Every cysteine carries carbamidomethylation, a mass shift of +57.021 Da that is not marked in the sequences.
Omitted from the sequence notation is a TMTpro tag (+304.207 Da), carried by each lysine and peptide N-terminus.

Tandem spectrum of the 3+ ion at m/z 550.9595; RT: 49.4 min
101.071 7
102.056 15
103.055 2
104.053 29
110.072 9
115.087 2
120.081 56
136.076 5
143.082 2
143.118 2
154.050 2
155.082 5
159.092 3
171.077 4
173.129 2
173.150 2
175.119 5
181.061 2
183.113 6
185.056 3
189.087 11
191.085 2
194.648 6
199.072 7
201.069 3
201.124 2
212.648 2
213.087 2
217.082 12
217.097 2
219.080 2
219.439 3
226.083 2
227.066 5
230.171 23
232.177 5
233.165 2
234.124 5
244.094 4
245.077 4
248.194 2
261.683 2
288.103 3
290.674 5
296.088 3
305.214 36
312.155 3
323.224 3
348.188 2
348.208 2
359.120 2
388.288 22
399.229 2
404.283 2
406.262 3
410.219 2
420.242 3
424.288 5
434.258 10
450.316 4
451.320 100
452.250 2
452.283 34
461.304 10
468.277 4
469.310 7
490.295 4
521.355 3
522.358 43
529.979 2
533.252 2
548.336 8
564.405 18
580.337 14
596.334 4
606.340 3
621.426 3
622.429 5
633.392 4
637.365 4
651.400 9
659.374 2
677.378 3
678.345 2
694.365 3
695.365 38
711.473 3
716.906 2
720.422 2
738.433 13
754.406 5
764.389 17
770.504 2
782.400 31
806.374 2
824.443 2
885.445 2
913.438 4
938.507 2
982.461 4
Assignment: FQDSMSEAK (0.99)
Calculated monoisotopic mass: 1649.8580 Da | Precursor error: -0.8 ppm | Matched intensity: 64% | Bonds covered: 8 of 8 | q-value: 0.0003 | Precursor neutral mass: 1649.857 Da | Order not fixed by the main ion series: none
Annotation: [(101.071, "imm(Q)"), (102.056, "imm(E)"), (104.053, "imm(M)"), (120.081, "imm(F)"), (189.087, "int SE-CO"), (191.085, "int SM-CO"), (199.072, "int SE-H2O"), (201.069, "int SM-H2O"), (217.082, "int SE"), (219.080, "int SM"), (244.094, "int QD"), (261.683, "y(2)(2+)"), (305.214, "whole tag"), (424.288, "a(1)"), (451.320, "y(1)"), (452.283, "b(1)"), (522.358, "y(2)"), (580.337, "b(2)"), (633.392, "y(3)-H2O"), (651.400, "y(3)"), (678.345, "b(3)-NH3"), (695.365, "b(3)"), (720.422, "y(4)-H2O"), (738.433, "y(4)"), (754.406, "a(4)"), (764.389, "b(4)-H2O"), (782.400, "b(4)"), (885.445, "a(5)"), (913.438, "b(5)"), (982.461, "b(6)-H2O")]

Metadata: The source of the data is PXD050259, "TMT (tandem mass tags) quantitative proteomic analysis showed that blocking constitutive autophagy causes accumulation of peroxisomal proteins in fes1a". Taxonomy: Arabidopsis thaliana. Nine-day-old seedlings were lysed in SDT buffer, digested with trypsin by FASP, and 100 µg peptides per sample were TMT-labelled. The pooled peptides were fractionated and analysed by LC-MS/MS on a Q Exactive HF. Sample details: material: seedlings; medium: MS solid medium. The protease here was trypsin. Acquired on Q Exactive HF with HCD.